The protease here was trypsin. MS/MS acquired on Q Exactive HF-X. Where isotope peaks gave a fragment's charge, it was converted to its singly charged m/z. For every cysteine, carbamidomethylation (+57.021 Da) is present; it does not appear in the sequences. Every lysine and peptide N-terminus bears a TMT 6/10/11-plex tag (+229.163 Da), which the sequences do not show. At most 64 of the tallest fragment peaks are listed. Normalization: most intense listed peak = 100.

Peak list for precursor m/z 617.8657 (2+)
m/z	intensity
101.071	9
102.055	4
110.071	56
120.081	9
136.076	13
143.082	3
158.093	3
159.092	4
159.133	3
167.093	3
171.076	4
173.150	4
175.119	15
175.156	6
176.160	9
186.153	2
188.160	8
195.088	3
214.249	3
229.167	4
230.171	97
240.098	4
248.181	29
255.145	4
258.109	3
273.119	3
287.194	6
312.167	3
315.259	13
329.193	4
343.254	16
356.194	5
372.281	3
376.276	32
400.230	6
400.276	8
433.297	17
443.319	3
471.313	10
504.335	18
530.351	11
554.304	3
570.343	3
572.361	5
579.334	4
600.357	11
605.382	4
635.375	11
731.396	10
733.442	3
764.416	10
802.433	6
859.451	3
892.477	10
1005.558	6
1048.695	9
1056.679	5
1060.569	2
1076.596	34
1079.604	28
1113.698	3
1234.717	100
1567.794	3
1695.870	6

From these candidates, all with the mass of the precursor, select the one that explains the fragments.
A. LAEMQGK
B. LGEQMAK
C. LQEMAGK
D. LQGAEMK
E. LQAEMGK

Answer: C
Matched fragment ions of the b and y series: 6 for A, 5 for B, 12 for C, 6 for D and 8 for E.

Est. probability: 0.99
Ions assigned: 1234.717 (prec), 230.171 (whole tag), 376.276 (y_1), 504.335 (y_3), 433.297 (y_2), 343.254 (b_1), 315.259 (a_1), 635.375 (y_4), 600.357 (b_3), 892.477 (y_6), 764.416 (y_5), 731.396 (b_4), 471.313 (b_2), 101.071 (Q immonium), 802.433 (b_5), 572.361 (a_3), 102.055 (E immonium), 859.451 (b_6), 443.319 (a_2)